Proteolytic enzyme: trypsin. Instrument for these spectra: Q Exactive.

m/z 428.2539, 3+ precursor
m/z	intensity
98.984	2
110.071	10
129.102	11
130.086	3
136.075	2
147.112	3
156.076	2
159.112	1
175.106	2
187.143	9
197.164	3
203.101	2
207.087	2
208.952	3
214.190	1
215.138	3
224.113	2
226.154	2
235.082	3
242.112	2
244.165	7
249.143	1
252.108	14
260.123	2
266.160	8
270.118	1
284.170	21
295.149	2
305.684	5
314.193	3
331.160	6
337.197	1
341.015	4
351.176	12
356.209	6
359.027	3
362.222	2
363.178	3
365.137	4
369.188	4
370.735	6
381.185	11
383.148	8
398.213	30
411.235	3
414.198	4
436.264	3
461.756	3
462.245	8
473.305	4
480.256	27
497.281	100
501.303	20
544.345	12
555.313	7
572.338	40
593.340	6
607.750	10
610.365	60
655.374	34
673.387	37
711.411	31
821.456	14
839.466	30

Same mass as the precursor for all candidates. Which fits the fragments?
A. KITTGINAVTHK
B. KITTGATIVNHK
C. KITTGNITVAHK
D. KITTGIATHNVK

Option B: KITTGATIVNHK. Ion matches (b and y): 4 for A, 14 for B, 4 for C and 5 for D.

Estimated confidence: 99%
What each peak is: immonium H = 110.071, y1-H2O = 129.102, y1-NH3 = 130.086, y1 = 147.112, internal-TT-CO = 175.106, internal-IT-CO = 187.143, internal-TT = 203.101, a2 = 214.190, internal-IT = 215.138, internal-NH-CO = 224.113, internal-TTG-H2O = 242.112, y4++ = 249.143, internal-NH = 252.108, internal-TTG = 260.123, y2-H2O = 266.160, y2 = 284.170, y5++ = 305.684, internal-TTGA = 331.160, b7++ = 337.197, internal-VNH = 351.176, y6++ = 356.209, y3-NH3 = 381.185, y3 = 398.213, y8-H2O++ = 411.235, y9-H2O++ = 461.756, y9-NH3++ = 462.245, a5 = 473.305, y4-NH3 = 480.256, y4 = 497.281, b5 = 501.303, a6 = 544.345, b6-NH3 = 555.313, b6 = 572.338, y5-NH3 = 593.340, y5 = 610.365, b7-H2O = 655.374, b7 = 673.387, y6 = 711.411, y8-H2O = 821.456, y8 = 839.466